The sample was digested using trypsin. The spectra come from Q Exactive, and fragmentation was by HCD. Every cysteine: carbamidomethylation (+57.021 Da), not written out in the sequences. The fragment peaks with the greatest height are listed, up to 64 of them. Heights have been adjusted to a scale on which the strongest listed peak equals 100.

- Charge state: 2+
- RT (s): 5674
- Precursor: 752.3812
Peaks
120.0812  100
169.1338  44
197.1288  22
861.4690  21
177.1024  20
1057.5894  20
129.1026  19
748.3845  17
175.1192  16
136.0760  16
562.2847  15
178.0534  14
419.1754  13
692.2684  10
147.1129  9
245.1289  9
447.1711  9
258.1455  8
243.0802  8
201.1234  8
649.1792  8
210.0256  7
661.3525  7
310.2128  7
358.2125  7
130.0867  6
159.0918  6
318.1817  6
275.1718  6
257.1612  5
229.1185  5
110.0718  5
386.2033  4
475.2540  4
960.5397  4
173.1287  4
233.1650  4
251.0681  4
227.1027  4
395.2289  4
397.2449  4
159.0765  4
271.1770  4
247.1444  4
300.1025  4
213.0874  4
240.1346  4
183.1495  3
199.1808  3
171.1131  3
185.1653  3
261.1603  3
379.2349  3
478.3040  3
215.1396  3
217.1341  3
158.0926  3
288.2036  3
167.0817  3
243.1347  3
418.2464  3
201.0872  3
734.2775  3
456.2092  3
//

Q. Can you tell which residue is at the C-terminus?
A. Lysine, i.e. K.

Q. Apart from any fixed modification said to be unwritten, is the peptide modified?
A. Yes. The peptide carries the following: cyclisation to pyroglutamate on the N-terminus.

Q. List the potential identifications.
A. [Gln->pyro-Glu]-QMGFPVLSVSAEQK [99%]

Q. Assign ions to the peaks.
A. immonium F 120.0812, y1-H2O 129.1026, y1-NH3 130.0867, y1 147.1129, int(SA) 159.0765, int(PV-CO) 169.1338, int(LS-CO) 173.1287, int(PV) 197.1288, int(AE) 201.0872, int(LS) 201.1234, int(FP-CO) 217.1341, b2 243.0802, int(FP) 245.1289, y2-H2O 257.1612, y2-NH3 258.1455, y2 275.1718, b3 300.1025, int(PVL) 310.2128, y3-H2O 386.2033, int(PVLS) 397.2449, a4 419.1754, b4 447.1711, y4 475.2540, y5 562.2847, y6 661.3525, y7 748.3845, y8 861.4690, y9 960.5397, y10 1057.5894

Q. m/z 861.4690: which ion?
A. mz=861.4690; ion=y8; description=the last 8 residues (LSVSAEQK), charge 1+

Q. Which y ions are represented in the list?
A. y1, y2, y4, y5, y6, y7, y8, y9 and y10.